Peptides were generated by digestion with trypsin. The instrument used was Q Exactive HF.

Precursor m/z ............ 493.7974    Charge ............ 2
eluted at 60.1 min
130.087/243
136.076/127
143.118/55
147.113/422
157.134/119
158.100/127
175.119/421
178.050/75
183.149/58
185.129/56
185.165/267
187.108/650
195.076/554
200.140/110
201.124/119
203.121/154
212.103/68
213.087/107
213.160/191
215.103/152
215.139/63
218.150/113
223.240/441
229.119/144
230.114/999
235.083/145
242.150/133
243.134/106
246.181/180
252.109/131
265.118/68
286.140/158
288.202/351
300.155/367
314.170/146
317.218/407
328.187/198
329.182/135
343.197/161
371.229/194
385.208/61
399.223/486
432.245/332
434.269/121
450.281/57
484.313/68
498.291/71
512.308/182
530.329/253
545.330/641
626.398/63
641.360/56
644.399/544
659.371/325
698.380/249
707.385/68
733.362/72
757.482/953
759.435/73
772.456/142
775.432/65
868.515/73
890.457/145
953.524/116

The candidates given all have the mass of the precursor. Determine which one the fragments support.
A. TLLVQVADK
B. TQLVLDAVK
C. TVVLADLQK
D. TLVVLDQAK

Answer: B

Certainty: almost certain
Identified fragments:
130.087 → y(1)-NH3
147.113 → y(1)
212.103 → b(2)-H2O
213.087 → b(2)-NH3
230.114 → b(2)
246.181 → y(2)
286.140 → DAV internal
300.155 → LDA internal
317.218 → y(3)
328.187 → VLD internal
343.197 → b(3)
399.223 → VLDA internal
432.245 → y(4)
434.269 → y(8)-H2O 2+
545.330 → y(5)
644.399 → y(6)
757.482 → y(7)
868.515 → y(8)-NH3